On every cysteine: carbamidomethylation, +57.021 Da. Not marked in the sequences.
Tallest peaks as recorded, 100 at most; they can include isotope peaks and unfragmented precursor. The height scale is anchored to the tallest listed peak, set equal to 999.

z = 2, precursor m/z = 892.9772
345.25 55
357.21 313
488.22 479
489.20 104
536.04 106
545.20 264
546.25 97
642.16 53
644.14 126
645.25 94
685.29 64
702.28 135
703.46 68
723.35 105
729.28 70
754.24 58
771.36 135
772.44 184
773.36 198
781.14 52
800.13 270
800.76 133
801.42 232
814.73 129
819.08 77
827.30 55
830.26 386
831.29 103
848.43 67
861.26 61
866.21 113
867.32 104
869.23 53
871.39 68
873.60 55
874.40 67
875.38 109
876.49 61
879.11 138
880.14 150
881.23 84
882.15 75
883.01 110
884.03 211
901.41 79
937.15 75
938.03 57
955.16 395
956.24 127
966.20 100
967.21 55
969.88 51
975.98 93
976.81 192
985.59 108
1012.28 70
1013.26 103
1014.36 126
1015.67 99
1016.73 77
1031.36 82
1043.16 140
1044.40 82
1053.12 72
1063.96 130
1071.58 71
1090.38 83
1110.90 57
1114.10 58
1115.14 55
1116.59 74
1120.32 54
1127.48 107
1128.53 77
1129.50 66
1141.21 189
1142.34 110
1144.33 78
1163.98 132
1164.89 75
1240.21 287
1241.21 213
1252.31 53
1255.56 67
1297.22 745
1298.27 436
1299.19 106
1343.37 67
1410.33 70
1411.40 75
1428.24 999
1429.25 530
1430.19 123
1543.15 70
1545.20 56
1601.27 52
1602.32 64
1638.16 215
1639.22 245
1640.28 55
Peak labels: 357.21 -> y_3 +PIK; 488.22 -> y_4 +M; 545.20 -> y_5 +G; 644.14 -> y_6 +V; 773.36 -> y_7 +E; 830.26 -> y_8 +G; 901.41 -> y_9 +A; 1014.36 -> y_10 +I; 1127.48 -> y_11 +L; 1255.56 -> y_12 +Q; 771.36 -> b_7; 955.16 -> b_9 +IA; 1012.28 -> b_10 +G; 1141.21 -> b_11 +E; 1297.22 -> b_13 +VG; 1428.24 -> b_14 +M; 754.24 -> b_7-17; 866.21 -> b_8-18; 1411.40 -> b_14-17; 884.03 -> p-18^2; 489.20 -> y_4 isotope; 546.25 -> y_5 isotope; 831.29 -> y_8 isotope; 956.24 -> b_9 isotope; 1128.53 -> y_11 isotope; 1142.34 -> b_11 isotope; 1298.27 -> b_13 isotope; 1429.25 -> b_14 isotope
Suggested sequence: SEELAQLIAGEVGMPIK
Probability: 99%
Modifications: none
Explained intensity: 49%
Backbone bonds with an ion: 10 of 16
Observed mass: 1783.940 Da
Residues the ladder does not order: S1-A5, P15-K17

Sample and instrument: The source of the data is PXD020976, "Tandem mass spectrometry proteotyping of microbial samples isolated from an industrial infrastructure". The protease used was trypsin. Instrument of acquisition: LTQ Orbitrap. The fragment scans are low resolution (about ±0.5 m/z).